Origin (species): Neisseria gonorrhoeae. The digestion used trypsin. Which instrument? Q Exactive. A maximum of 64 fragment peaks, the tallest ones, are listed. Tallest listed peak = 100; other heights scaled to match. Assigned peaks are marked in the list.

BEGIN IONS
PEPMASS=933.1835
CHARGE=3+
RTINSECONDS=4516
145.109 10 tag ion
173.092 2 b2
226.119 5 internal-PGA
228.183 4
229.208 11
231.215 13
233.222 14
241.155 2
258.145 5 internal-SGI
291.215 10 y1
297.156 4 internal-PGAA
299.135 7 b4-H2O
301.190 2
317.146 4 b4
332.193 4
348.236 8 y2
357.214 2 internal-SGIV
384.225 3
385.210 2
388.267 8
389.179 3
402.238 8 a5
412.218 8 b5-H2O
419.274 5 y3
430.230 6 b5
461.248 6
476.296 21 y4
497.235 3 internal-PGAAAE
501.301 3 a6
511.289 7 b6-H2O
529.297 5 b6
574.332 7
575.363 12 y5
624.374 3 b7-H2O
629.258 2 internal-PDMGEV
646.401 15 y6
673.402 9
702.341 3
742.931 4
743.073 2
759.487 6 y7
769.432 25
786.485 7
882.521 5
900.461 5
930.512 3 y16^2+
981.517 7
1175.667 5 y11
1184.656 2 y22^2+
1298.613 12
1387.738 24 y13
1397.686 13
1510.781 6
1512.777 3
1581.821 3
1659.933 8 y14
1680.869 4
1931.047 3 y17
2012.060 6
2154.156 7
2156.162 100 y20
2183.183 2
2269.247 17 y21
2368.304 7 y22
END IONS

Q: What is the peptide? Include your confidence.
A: {"TASGIVLPGAAAEK[+144.1021]PDMGEVIAVGAGK[+144.1021]": "99%"}

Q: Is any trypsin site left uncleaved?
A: None present.

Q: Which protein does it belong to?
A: Co-chaperonin GroES (groES, P77913), residues 21 to 47.

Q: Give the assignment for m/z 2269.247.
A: m/z 2269.247 is labelled y21, which refers to the last 21 residues (LPGAAAEKPDMGEVIAVGAGK), charge 1+.

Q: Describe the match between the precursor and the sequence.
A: theoretical_mz=933.1839; error=-0.4 ppm.